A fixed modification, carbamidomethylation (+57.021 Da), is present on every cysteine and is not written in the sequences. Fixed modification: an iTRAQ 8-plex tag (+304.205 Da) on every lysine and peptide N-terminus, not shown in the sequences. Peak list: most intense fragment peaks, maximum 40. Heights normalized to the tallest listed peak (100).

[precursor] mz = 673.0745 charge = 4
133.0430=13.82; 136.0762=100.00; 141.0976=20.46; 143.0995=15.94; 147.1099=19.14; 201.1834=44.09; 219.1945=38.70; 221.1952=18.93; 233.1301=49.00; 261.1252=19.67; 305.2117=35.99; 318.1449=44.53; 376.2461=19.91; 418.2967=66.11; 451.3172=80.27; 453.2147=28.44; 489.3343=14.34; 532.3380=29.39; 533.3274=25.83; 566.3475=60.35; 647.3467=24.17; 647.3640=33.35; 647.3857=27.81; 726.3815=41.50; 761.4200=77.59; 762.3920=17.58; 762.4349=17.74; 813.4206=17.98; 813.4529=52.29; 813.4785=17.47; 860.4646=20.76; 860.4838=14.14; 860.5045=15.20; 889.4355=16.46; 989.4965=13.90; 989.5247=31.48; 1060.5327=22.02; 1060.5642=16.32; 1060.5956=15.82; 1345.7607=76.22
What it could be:
1. INDNVEAPYGYMEYCDK (confidence 0.99)
Modifications: only the fixed ones
Formula: C104[13C]14H177N27[15N]2O38S2
Monoisotopic mass: 2688.2661 Da
Precursor error: +1.0 ppm
Share of listed intensity explained: 56%
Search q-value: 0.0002
Species: Arachis hypogaea
Neutral mass: 2688.269 Da
Ions assigned: 133.0430 is Imm-C(cam) | 136.0762 is Imm-Y | 233.1301 is PY-CO internal | 261.1252 is PY internal | 305.2117 is cleaved tag | 318.1449 is PYG internal | 418.2967 is b1 | 451.3172 is y1 | 532.3380 is b2 | 566.3475 is y2 | 647.3640 is b3 | 726.3815 is y3 | 761.4200 is b4 | 860.4838 is b5 | 889.4355 is y4 | 989.5247 is b6 | 1060.5642 is b7

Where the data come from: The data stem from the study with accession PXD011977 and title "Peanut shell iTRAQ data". Taxonomy: Arachis hypogaea. Sample details: run type: fraction series; material: shell; extract: high-pH reversed-phase peptide fraction; itraq channels: mixed treatment conditions. The proteins were cleaved with trypsin. Recorded on TripleTOF 5600.